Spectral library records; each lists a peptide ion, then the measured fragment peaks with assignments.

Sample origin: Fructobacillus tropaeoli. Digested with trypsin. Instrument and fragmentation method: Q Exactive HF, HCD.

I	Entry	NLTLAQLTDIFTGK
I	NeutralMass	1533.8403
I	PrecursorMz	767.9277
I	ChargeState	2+
(56.050,8) (62.008,3) (67.521,3) (70.066,31) (72.081,31) (74.061,44)(Imm-T)
(76.659,4) (84.045,15)(Imm-Q-NH3) (84.081,12)(Imm-K-NH3) (86.091,5) (86.097,100)(Imm-L/I) (87.056,4)(a_1)
(88.040,6)(Imm-D) (101.071,13)(Imm-Q) (102.055,4) (110.071,8) (120.081,20)(Imm-F) (129.102,17)(y_1-H2O)
(130.087,4)(y_1-NH3) (136.076,11) (147.112,9)(y_1) (155.117,7) (157.133,6)(internal LA-CO) (169.133,11)
(175.118,4) (180.181,3) (183.113,12) (185.128,5)(internal LA) (187.144,24)(internal LT-CO) (197.128,11)(internal LT-H2O)
(200.104,7)(internal AQ) (200.140,82)(a_2) (204.135,17)(y_2) (211.108,5)(b_2-NH3) (211.977,25) (212.003,32)
(215.139,17)(internal LT) (226.116,3) (228.134,63)(b_2) (232.140,11) (238.751,4) (270.145,4)
(285.155,4) (286.174,4)(internal TLA) (295.127,4) (303.712,5) (303.754,10) (305.182,19)(y_3)
(310.212,6) (311.172,60)(b_3-H2O) (312.160,3)(b_3-NH3) (313.186,7)(internal LAQ) (329.181,24)(b_3) (400.222,4)
(401.213,6) (407.232,4) (414.230,6) (424.256,18)(b_4-H2O) (452.249,20)(y_4) (496.286,4)
(565.334,5)(y_5) (680.364,4)(y_6) (702.361,4) (781.399,6)(y_7)
Chance of being right: 0.99

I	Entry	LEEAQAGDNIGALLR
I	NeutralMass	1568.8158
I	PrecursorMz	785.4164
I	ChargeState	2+
(69.071,3) (70.066,3) (72.081,35) (84.045,7)(Imm-E-H2O) (86.097,100)(Imm-L/I) (87.056,10)(Imm-N)
(89.071,4) (101.071,17)(Imm-Q) (102.055,9)(Imm-E) (104.053,3) (110.071,6) (120.081,3)
(129.066,7)(internal AG) (129.102,9) (147.112,4) (173.092,5)(internal EA-CO) (173.128,5) (175.087,5)
(175.119,24)(y_1) (183.076,12)(internal EA-H2O) (185.128,4)(internal AL) (197.128,3) (200.103,23)(internal AQ) (201.087,5)(internal EA)
(215.117,4) (215.139,52)(a_2) (218.113,5) (229.092,5) (229.133,4) (241.080,3)(internal EE-H2O)
(243.134,80)(b_2) (259.093,13)(internal EE) (261.155,5) (271.141,4)(internal AQA) (274.154,17) (288.203,8)(y_2)
(302.149,6) (303.708,5) (303.751,12) (311.135,20)(internal EAQ-H2O) (312.118,6)(internal EEA-H2O) (329.145,14)(internal EAQ)
(330.129,11)(internal EEA) (354.167,4)(b_3-H2O) (372.177,32)(b_3) (382.171,3) (397.206,3) (400.180,5)(internal EAQA)
(401.287,11)(y_3) (403.228,3) (425.204,3)(b_4-H2O) (440.177,4) (443.215,18)(b_4) (460.243,4)
(472.323,5)(y_4) (529.222,4) (529.345,25)(y_5) (642.314,3)(b_6) (642.429,7)(y_6) (715.488,6)
(719.326,3) (756.468,7)(y_7) (928.533,4) (929.518,3)
Chance of being right: 0.99

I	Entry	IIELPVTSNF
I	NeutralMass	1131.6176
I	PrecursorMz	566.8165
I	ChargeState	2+
(56.050,3) (60.045,13)(Imm-S) (69.070,3) (70.066,18)(Imm-P) (72.081,38)(Imm-V) (74.061,18)(Imm-T)
(84.045,3)(Imm-E-H2O) (84.081,3) (86.060,6) (86.097,100)(Imm-L/I) (86.102,2) (87.056,19)(Imm-N)
(102.055,4)(Imm-E) (110.071,3) (116.070,3) (117.103,5) (120.081,55)(Imm-F) (129.102,3)
(136.076,5) (147.112,3) (161.092,3)(internal TS-CO) (166.086,25)(y_1) (169.133,12)(internal PV-CO) (171.076,3)(internal TS-H2O)
(183.149,2)(internal LP-CO) (185.164,3) (189.086,5)(internal TS) (197.128,17)(internal PV) (199.180,55)(a_2) (201.123,4)(internal VT)
(202.082,10)(internal SN) (211.107,3) (211.143,4)(internal LP) (215.138,4)(internal IE-CO) (221.091,4) (227.175,36)(b_2)
(227.200,2) (228.135,8) (243.134,9)(internal IE) (246.076,4) (263.102,8)(y_2-NH3) (280.128,11)(y_2)
(280.165,10)(internal PVT-H2O) (286.103,2) (298.176,15)(internal PVT) (303.742,6) (304.129,9) (310.213,3)(internal LPV)
(340.186,3)(internal ELP) (350.134,3)(y_3-NH3) (356.217,32)(b_3) (367.197,4) (385.210,2)(internal PVTS) (393.250,3)
(411.260,3)(internal LPVT) (439.254,3)(internal ELPV) (441.306,3)(a_4) (453.270,3)(internal IELP) (469.300,7)(b_4) (481.251,3)
(499.250,3)(internal PVTSN) (500.239,5) (552.336,3) (664.323,3)(y_6)
Chance of being right: 0.95

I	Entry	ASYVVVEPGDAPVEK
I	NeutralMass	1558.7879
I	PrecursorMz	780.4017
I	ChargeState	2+
(51.113,6) (70.066,23)(Imm-P) (72.081,39)(Imm-V) (84.081,8)(Imm-K-NH3) (86.097,9) (89.290,5)
(129.102,12)(y_1-H2O) (134.826,6) (136.076,100)(Imm-Y) (147.113,11)(y_1) (171.149,32)(internal VV-CO) (182.595,6)
(199.144,33)(internal VV) (234.144,18) (235.144,13)(internal YV-CO) (240.136,7) (244.092,16)(internal GDA) (251.103,6)(internal SY)
(258.144,7)(y_2-H2O) (263.139,13)(internal YV) (270.181,15) (276.156,9)(y_2) (284.778,6) (303.749,29)
(304.129,79)(b_3-H2O) (322.140,53)(b_3) (341.144,11)(internal PGDA) (348.187,11) (350.170,15)(internal SYV) (358.175,7)
(362.208,10)(internal YVV) (376.183,8) (393.213,35)(a_4) (403.198,13)(b_4-H2O) (421.207,48)(b_4) (428.287,9)
(429.282,7) (431.229,10) (446.226,6) (449.238,6)(internal SYVV) (472.277,36)(y_4) (475.259,12)
(492.280,8)(a_5) (502.263,11)(b_5-H2O) (511.248,14) (520.276,21)(b_5) (543.312,23)(y_5) (667.302,6)
(714.240,13) (812.408,20)(y_8) (942.469,7) (984.803,6) (1054.823,6) (1523.709,6)
Chance of being right: 0.99

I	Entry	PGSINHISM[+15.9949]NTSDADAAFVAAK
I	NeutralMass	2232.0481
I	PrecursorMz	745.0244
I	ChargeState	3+
(56.050,5) (70.066,100)(Imm-P) (72.081,17)(Imm-V) (74.061,10)(y_1 2+) (84.045,2) (84.081,11)(Imm-K-NH3)
(86.097,33)(Imm-L/I) (87.056,5)(Imm-N) (110.072,11)(Imm-H) (120.081,15)(Imm-F) (127.087,8)(a_2) (129.102,20)(y_1-H2O)
(130.086,9)(y_1-NH3) (136.075,3) (143.081,4)(internal AA) (147.113,20)(y_1) (154.050,3) (155.082,20)(b_2)
(159.076,3)(internal DA-CO) (171.076,5)(internal TS-H2O) (187.071,4)(internal DA) (188.102,3)(internal NT-CO) (189.087,3)(internal TS) (200.139,3)(y_2-H2O)
(201.123,4)(y_2-NH3) (203.065,3)(internal SD) (216.098,5)(internal NT) (218.150,21)(y_2) (224.102,5)(b_3-H2O) (235.075,7)(internal SM[+15.9949])
(242.113,13)(b_3) (245.128,3) (252.108,4)(internal NH) (258.109,6)(internal ADA) (262.085,5)(internal M[+15.9949]N) (286.104,2)
(289.187,29)(y_3) (290.151,3)(internal AAF) (303.723,5) (316.164,3) (318.181,4)(internal AFV) (327.201,6)(a_4)
(329.146,3)(internal ADAA) (337.187,4)(b_4-H2O) (349.116,4)(internal SM[+15.9949]N) (355.196,4)(b_4) (365.191,5)(internal INH) (388.255,16)(y_4)
(389.214,3) (405.176,3)(internal DAAF) (414.197,2) (444.171,3) (452.217,5)(b_5-NH3) (468.224,4)(b_9-H2O 2+)
(469.239,6)(b_5) (527.283,3) (534.250,3)(b_10 2+) (535.324,8)(y_5) (578.303,3) (606.280,13)
(677.402,8)(y_7) (691.388,3)(a_7) (719.388,8)(b_7) (792.424,5)(y_8)
Chance of being right: 0.99